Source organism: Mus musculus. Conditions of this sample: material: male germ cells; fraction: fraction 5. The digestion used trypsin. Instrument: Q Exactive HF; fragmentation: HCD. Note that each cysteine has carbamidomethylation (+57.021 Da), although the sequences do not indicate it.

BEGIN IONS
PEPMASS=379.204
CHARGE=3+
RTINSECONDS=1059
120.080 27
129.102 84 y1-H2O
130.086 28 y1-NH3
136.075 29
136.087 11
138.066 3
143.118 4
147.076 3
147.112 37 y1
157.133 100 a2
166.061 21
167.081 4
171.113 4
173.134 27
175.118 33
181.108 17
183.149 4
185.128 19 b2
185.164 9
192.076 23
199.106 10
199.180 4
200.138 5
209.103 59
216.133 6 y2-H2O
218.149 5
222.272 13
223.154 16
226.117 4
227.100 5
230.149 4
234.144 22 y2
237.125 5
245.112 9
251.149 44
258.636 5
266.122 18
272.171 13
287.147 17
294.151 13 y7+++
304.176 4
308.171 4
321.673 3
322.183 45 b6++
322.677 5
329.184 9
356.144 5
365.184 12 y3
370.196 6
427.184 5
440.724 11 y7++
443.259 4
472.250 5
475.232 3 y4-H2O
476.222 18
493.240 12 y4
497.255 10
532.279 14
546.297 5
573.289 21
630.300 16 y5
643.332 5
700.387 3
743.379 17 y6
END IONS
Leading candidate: ALAHLHQMSK
P(correct): 99%
Elemental formula: C49H82N16O13S
Intensity explained: 42%
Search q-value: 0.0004
Source protein: ATP-dependent DNA helicase Q4 (Recql4, Q75NR7)
Organism: Mus musculus
Observed mass: 1134.590 Da
Residues the ladder does not order: A1-L2